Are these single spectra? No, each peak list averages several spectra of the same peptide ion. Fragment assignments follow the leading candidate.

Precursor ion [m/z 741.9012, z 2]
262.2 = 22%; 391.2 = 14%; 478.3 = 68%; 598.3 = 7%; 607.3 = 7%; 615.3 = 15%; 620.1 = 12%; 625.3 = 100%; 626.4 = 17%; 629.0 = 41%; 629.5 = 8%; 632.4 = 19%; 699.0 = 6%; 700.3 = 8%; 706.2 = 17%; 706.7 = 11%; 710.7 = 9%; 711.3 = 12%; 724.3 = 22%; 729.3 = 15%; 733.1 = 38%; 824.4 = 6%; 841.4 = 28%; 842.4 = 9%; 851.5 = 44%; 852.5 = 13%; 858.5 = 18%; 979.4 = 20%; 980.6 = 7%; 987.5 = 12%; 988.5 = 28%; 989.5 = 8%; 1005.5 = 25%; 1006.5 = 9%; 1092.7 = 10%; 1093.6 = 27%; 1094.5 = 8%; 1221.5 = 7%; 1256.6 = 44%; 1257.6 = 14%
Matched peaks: y_5 625.3 | y_4 478.3 | y_10 1256.6 | y_7 851.5 | y_10(2+) 629.0 | precursor-H2O(2+) 733.1 | b_7-NH3 841.4 | b_8-NH3 988.5 | y_9 1093.6 | b_8 1005.5 | y_2 262.2 | y_8 979.4 | b_5 632.4 | b_7 858.5 | y_5 iso1 626.4 | b_5-NH3 615.3 | y_10 iso1 1257.6 | y_3 391.2 | y_7 iso1 852.5 | b_8-H2O 987.5 | b_9 1092.7 | b_8 iso1 1006.5 | b_7-NH3 iso1 842.4 | y_9 iso1 1094.5 | b_8-NH3 iso1 989.5 | y_5-H2O 607.3 | b_10 1221.5 | y_8 iso1 980.6
Sequence: LIYNQLLFSESR, confident, 99%
Backbone bonds with an ion: 8 of 11 | Species: Schizosaccharomyces pombe

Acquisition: The sample was obtained from Schizosaccharomyces pombe. The fragments were produced by CID. Low-resolution MS/MS; allow 0.5 m/z on fragment masses.